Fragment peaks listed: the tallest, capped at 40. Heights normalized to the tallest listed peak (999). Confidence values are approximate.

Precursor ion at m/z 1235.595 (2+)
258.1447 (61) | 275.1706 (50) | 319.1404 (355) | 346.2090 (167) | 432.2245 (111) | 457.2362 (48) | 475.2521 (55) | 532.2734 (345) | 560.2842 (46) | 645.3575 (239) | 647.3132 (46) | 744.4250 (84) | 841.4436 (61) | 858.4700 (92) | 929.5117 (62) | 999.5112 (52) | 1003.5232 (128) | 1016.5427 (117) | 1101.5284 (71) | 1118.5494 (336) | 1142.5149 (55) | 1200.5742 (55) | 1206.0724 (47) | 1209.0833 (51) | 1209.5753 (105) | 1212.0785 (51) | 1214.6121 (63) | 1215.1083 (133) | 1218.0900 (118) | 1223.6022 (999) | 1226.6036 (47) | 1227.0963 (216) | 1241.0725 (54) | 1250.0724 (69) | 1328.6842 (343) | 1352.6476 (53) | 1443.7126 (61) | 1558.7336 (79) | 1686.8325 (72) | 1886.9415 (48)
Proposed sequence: no confident match

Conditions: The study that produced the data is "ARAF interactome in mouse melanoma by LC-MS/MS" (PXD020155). The sample comes from Mus musculus. Proteolysis: trypsin. Acquired on Q Exactive HF-X with HCD.